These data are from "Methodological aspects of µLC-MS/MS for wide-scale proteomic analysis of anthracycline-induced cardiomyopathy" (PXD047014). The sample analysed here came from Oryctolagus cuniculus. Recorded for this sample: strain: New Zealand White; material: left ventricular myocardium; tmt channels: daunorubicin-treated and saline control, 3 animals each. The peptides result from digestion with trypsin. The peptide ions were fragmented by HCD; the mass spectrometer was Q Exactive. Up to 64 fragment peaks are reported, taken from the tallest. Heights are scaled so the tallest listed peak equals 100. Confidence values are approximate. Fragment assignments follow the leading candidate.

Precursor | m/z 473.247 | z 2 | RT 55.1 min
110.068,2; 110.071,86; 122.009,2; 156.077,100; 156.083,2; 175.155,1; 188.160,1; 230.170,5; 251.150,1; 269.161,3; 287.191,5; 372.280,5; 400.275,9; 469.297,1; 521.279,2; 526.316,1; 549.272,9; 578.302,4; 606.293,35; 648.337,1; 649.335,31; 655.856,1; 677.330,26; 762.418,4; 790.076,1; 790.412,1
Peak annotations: y_1+ +H 156.08, y_2+ +I 269.16, b_1+ +[TMT6plex]-G 287.19, b_2+ +L 400.28, b_3+ +C[Methylthio] 549.27, b_4+ +G 606.29, b_5+ +A 677.33, b_6+ +I 790.41, y_2-H2O+ 251.15, a_2+ 372.28, a_3+ 521.28, a_4+ 578.30, a_5+ 649.34, a_6+ 762.42, Imm-H 110.07, whole tag 230.17
Ranked matches:
  [TMT6plex]-GLC[Methylthio]GAIH (prob. 99%)
PTMs: a TMT 6/10/11-plex tag on the N-terminus and methylthio (MMTS) blocking on C3
Elemental formula: C37[13C]4H69N10[15N]O10S2
Calculated mass: 944.4775 Da
Matched intensity: 96%
Backbone bonds with an ion: 6 of 6
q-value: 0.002
From protein: ATP synthase subunit gamma (ATP5F1C, G1SM77)
Location: 101-107
Measured neutral mass: 944.479 Da
Specificity: one end was not made by the enzyme
Order not fixed by the main ion series: none